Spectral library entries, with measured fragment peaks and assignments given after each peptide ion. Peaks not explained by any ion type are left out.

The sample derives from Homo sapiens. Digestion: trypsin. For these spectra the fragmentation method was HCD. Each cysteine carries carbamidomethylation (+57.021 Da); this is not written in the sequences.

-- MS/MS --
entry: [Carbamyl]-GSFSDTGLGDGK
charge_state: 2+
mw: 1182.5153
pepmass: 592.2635
MZ & Int. & label \\
120.081 & 0.78 & immonium F \\
129.102 & 0.25 & y1-H2O \\
147.113 & 0.09 & y1 \\
160.072 & 0.06 & a2 \\
188.066 & 0.11 & b2 \\
204.134 & 0.24 & y2 \\
207.112 & 0.18 & internal SF-CO \\
235.107 & 0.11 & internal SF \\
286.140 & 0.06 & internal LGD \\
307.140 & 0.08 & a3 \\
317.124 & 0.15 & b3-H2O \\
319.160 & 0.10 & y3 \\
335.134 & 0.08 & b3 \\
376.182 & 0.34 & y4 \\
489.265 & 0.11 & y5 \\
546.288 & 0.31 & y6 \\
647.336 & 0.42 & y7 \\
744.354 & 0.07 & y8-H2O \\
762.361 & 0.44 & y8 \\
831.385 & 0.19 & y9-H2O \\
849.393 & 1.00 & y9 \\
996.458 & 0.12 & y10 \\
Probability: 0.99

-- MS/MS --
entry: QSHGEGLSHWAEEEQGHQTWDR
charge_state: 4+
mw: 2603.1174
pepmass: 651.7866
MZ & Int. & label \\
101.071 & 0.08 & a1 \\
110.072 & 0.90 & immonium H \\
159.092 & 0.32 & immonium W \\
175.119 & 0.27 & y1 \\
198.088 & 0.09 & b2-H2O \\
225.098 & 0.07 & internal SH \\
336.130 & 0.05 & b3-NH3 \\
421.699 & 0.10 & y6++ \\
450.211 & 0.05 & y7++ \\
458.701 & 0.09 & b9-NH3++ \\
467.216 & 0.05 & b9++ \\
476.226 & 0.07 & y3 \\
551.742 & 0.06 & b10-NH3++ \\
577.275 & 0.23 & y4 \\
598.014 & 0.14 & y20++++ \\
598.265 & 0.18 & y20++++ M+1 \\
603.597 & 0.09 & y14+++ \\
634.283 & 0.07 & y10-H2O++ \\
643.279 & 0.31 & y10++ \\
647.285 & 0.43 & p-H2O++++ \\
647.534 & 1.00 & p-NH3++++ \\
647.783 & 0.93 & p-NH3++++ M+1 \\
689.309 & 0.06 & y17+++ \\
705.333 & 0.24 & y5 \\
707.803 & 0.11 & y11++ \\
734.815 & 0.08 & y12-NH3++ \\
743.323 & 0.40 & y12++ \\
751.332 & 0.17 & y19+++ \\
778.347 & 0.07 & b8-H2O \\
779.334 & 0.07 & b8-NH3 \\
780.823 & 0.05 & b14-NH3++ \\
797.017 & 0.15 & y20+++ \\
827.852 & 0.08 & y13-NH3++ \\
836.362 & 0.30 & y13++ \\
842.390 & 0.07 & y6 \\
899.413 & 0.13 & y7 \\
916.399 & 0.08 & b9-NH3 \\
1027.469 & 0.05 & y8 \\
Probability: 0.99

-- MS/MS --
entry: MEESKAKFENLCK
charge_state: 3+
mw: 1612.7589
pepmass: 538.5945
MZ & Int. & label \\
120.080 & 0.12 & immonium F \\
129.102 & 1.00 & y1-H2O \\
130.086 & 0.22 & y1-NH3 \\
133.043 & 0.15 & immonium C(cam) \\
147.113 & 0.27 & y1 \\
198.123 & 0.10 & internal SK-H2O \\
200.139 & 0.11 & internal KA \\
216.134 & 0.38 & internal SK \\
231.097 & 0.09 & internal EE-CO \\
233.095 & 0.69 & a2 \\
241.081 & 0.10 & internal EE-H2O \\
259.091 & 0.09 & internal EE \\
261.090 & 0.37 & b2 \\
289.133 & 0.12 & y2-H2O \\
290.115 & 0.09 & y2-NH3 \\
307.143 & 0.60 & y2 \\
390.132 & 0.07 & b3 \\
391.161 & 0.09 & internal FEN \\
416.213 & 0.13 & internal ESKA \\
420.227 & 0.15 & y3 \\
476.251 & 0.06 & internal AKFE \\
505.257 & 0.07 & y8++ \\
534.271 & 0.18 & y4 \\
569.307 & 0.09 & y9++ \\
612.823 & 0.19 & y10++ \\
663.313 & 0.22 & y5 \\
668.341 & 0.15 & y11-H2O++ \\
677.344 & 0.10 & y11++ \\
732.863 & 0.10 & y12-H2O++ \\
733.363 & 0.11 & y12-H2O++ M+1 \\
741.867 & 0.18 & y12++ \\
810.382 & 0.32 & y6 \\
938.476 & 0.23 & y7 \\
1009.513 & 0.36 & y8 \\
1224.646 & 0.07 & y10 \\
Probability: 0.99

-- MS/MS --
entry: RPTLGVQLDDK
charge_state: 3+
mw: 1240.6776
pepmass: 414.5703
MZ & Int. & label \\
129.103 & 0.16 & y1-H2O \\
130.087 & 0.06 & y1-NH3 \\
147.114 & 0.11 & y1 \\
157.098 & 0.02 & internal GV \\
214.157 & 0.01 & internal QL-CO \\
228.136 & 0.02 & internal VQ \\
242.152 & 0.01 & internal QL \\
244.131 & 0.02 & y2-H2O \\
245.115 & 0.02 & y2-NH3 \\
254.163 & 0.08 & b2 \\
262.142 & 0.34 & y2 \\
263.164 & 0.02 & b5++ \\
285.157 & 0.02 & internal GVQ \\
300.655 & 0.08 & y5-H2O++ \\
309.661 & 0.01 & y5++ \\
312.698 & 0.03 & b6++ \\
337.200 & 0.06 & b3-H2O \\
355.211 & 0.16 & b3 \\
359.155 & 0.02 & y3-H2O \\
377.170 & 0.20 & y3 \\
440.301 & 0.07 & a4 \\
468.297 & 0.08 & b4 \\
490.255 & 0.27 & y4 \\
497.323 & 0.10 & a5 \\
507.307 & 0.02 & b5-H2O \\
508.295 & 0.02 & b5-NH3 \\
525.319 & 1.00 & b5 \\
596.393 & 0.22 & a6 \\
600.303 & 0.10 & y5-H2O \\
601.288 & 0.34 & y5-NH3 \\
618.314 & 0.17 & y5 \\
624.388 & 0.23 & b6 \\
717.386 & 0.02 & y6 \\
724.453 & 0.02 & a7 \\
752.447 & 0.06 & b7 \\
757.376 & 0.02 & y7-NH3 \\
774.406 & 0.06 & y7 \\
Probability: 0.99

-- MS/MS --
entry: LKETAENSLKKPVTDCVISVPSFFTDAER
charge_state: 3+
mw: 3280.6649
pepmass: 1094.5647
MZ & Int. & label \\
175.119 & 0.09 & y1 \\
242.186 & 0.08 & b2 \\
371.228 & 0.09 & b3 \\
375.199 & 0.20 & y3 \\
413.203 & 0.06 & internal PVTD \\
476.180 & 0.04 & internal VTDC \\
535.252 & 0.09 & y9++ \\
672.303 & 0.04 & internal PVTDCV \\
672.356 & 0.04 & b6 \\
738.343 & 0.04 & y6 \\
827.956 & 0.05 & b15++ \\
828.458 & 0.07 & b15++ M+1 \\
948.994 & 0.03 & b17-NH3++ \\
957.509 & 0.06 & b17++ \\
958.003 & 0.12 & b17++ M+1 \\
972.442 & 0.08 & y8 \\
986.516 & 0.07 & b9 \\
1014.051 & 0.05 & b18++ \\
1048.560 & 0.07 & b19-H2O++ \\
1051.491 & 0.03 & y9-H2O \\
1069.494 & 1.00 & y9 \\
1098.085 & 0.05 & b20-H2O++ \\
1098.595 & 0.09 & b20-NH3++ \\
1168.565 & 0.09 & y10 \\
1237.585 & 0.05 & y11-H2O \\
1242.710 & 0.07 & b11 \\
1255.593 & 0.31 & y11 \\
1368.680 & 0.21 & y12 \\
Probability: 0.99